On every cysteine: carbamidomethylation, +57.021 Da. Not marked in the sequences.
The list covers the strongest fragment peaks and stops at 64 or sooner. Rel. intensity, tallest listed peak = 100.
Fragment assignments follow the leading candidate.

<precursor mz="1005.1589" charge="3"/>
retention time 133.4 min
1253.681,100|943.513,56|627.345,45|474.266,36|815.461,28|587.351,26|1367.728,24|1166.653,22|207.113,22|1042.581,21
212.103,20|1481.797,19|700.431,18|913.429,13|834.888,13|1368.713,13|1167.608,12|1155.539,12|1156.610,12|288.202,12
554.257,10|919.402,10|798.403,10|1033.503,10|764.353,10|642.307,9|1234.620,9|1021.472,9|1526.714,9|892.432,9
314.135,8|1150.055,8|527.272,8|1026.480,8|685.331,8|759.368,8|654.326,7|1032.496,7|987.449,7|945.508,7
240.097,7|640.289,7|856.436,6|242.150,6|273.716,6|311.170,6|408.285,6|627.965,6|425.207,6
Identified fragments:
m/z 288.202: y2
m/z 474.266: y4
m/z 587.351: y5
m/z 700.431: y6
m/z 815.461: y7
m/z 943.513: y8
m/z 1042.581: y9
m/z 1253.681: y11
m/z 627.345: y11(2+)
m/z 1367.728: y12
m/z 919.402: b9
m/z 1032.496: b10
m/z 207.113: a2
m/z 212.103: NP internal
m/z 311.170: PNV internal
m/z 314.135: PDT internal
m/z 554.257: PNVQD internal
Call: SFPDTGSLNLDLEEQNPNVQDILGELR [0.90]
Modified residues: none; Molecular formula: C129H205N35O48; Calculated mass: 3012.4676 Da; Mass error: -4.2 ppm; Intensity explained: 60%; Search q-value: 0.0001

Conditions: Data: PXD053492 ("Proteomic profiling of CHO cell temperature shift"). Sample organism: Cricetulus griseus. Recorded for this sample: strain: CHO-K1 (monoclonal antibody producing); material: cells; medium: SFM-II; treatment: temperature shift to 31 °C. Digest: trypsin. Tandem mass spectra were obtained on Orbitrap Eclipse by means of HCD fragmentation.